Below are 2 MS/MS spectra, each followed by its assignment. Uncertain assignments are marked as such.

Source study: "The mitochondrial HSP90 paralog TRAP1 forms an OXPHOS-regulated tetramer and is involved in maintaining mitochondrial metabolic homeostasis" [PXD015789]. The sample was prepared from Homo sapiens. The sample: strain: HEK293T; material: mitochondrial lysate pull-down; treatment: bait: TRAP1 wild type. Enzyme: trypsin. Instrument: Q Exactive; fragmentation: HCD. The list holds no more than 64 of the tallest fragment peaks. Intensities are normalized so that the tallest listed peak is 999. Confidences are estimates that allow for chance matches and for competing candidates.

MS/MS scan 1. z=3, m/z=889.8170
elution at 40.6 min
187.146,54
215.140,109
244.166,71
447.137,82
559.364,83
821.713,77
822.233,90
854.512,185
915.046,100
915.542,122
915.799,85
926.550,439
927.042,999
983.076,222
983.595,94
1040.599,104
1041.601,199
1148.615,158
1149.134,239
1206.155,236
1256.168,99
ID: GVVDSEDIPLNLSRELLQESALIR with an M+1 precursor
Probability correct: 0.85
Source protein: Heat shock protein 75 kDa, mitochondrial (TRAP1, Q12931)
Peak annotations: 559.364 (y5), 926.550 (y16++), 983.076 (y17++ +I), 1040.599 (y18++ +D), 1148.615 (y20++ +SE), 1206.155 (y21++ +D), 447.137 (int. DSED)

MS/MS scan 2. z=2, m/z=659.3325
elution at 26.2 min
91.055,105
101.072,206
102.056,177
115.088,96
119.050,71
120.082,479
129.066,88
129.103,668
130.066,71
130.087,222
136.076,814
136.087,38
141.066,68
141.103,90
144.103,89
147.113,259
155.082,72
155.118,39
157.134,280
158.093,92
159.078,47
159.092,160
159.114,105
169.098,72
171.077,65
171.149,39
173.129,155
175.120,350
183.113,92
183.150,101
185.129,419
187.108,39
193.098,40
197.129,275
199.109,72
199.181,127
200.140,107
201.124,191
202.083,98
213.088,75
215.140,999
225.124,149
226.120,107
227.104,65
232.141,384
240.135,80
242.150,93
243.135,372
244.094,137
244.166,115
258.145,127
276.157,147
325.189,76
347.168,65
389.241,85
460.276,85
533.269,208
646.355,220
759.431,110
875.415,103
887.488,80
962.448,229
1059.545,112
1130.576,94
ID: ELISNAS[Formyl]DALEK
Probability correct: 0.80
Peak annotations: 147.113 (y1 +K), 276.157 (y2 +E), 389.241 (y3 +L), 460.276 (y4 +A), 875.415 (y8), 962.448 (y9 +S), 243.135 (b2 +EL), 129.103 (y1-H2O), 130.087 (y1-NH3), 258.145 (y2-H2O), 225.124 (b2-H2O), 102.056 (a1), 215.140 (a2)